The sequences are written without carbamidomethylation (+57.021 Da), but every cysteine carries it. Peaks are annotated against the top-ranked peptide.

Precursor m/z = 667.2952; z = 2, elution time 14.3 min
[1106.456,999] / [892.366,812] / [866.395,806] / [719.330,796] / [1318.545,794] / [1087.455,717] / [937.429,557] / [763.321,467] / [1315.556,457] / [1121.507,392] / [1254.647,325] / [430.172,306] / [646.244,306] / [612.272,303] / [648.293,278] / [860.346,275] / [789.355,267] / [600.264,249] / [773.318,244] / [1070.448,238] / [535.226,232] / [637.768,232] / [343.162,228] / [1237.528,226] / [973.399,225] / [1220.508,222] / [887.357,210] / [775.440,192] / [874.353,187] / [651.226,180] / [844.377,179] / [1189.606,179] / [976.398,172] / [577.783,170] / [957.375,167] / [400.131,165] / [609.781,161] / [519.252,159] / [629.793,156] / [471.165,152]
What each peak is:
- 600.264: y5
- 763.321: y6 +Y
- 892.366: y7 +E
- 1106.456: y9 +DV
- 1220.508: y10 +N
- 343.162: b3 +LND
- 1087.455: b9
- 874.353: y7-H2O
- 1070.448: b9-NH3
- 535.226: b9-H2O^2
- 430.172: internal EYH
Matches: {"LNDVEYHESID": "confident, 99%"}
Modified residues: none | Theoretical neutral mass: 1332.5834 Da | Share of listed intensity explained: 35% | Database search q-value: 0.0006 | Cleavage: one end was not made by the enzyme

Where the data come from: Protease: trypsin. The instrument was timsTOF Pro.